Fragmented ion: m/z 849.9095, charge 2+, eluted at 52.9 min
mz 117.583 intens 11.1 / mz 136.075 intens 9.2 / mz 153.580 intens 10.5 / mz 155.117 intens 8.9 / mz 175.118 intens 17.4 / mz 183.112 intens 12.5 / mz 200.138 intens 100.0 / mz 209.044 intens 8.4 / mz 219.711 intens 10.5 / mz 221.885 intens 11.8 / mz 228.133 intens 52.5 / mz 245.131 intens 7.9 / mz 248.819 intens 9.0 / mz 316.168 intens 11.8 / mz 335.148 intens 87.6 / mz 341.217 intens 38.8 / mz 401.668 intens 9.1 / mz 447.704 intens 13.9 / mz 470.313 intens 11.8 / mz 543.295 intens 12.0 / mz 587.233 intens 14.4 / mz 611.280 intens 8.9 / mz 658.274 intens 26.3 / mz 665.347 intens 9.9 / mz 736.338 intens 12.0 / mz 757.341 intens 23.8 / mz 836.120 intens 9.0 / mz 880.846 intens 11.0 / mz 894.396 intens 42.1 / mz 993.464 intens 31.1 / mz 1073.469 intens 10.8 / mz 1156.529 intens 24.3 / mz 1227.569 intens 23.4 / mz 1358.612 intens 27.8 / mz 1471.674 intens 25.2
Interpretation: NILMAYVHVAHDC(+57.02)R (confident)
Modified residues: carbamidomethylation on C13
Molecular formula: C73H115N23O20S2
Calculated mass: 1697.8130 Da
Precursor error: -5.0 ppm
Cleavages seen: 11 of 13
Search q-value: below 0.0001
Protein's organism: Nitrospira moscoviensis
Stretches of unproven order: N1-I2, H11-D12
Assignments:
136.075	imm. Y
175.118	y1
200.138	a2
228.133	b2
245.131	int LM
316.168	int LMA
335.148	y2
341.217	b3
447.704	y7²⁺
543.295	b5
587.233	y4
658.274	y5
736.338	y12²⁺
757.341	y6
894.396	y7
993.464	y8
1156.529	y9
1227.569	y10
1358.612	y11
1471.674	y12

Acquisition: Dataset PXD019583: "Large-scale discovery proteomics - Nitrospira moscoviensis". The sample was prepared from Nitrospira moscoviensis. Conditions of this sample: run type: fraction series; strain: M-1; genome: NZ_CP011801.1; material: cells; medium: NOB mineral salts medium with nitrite; setting: membrane bioreactor, steady state; extract: soluble protein fraction, high pH reversed-phase fractionated; fraction: high pH fraction 6. Proteolysis: trypsin. Measurements were performed with Q Exactive as the instrument.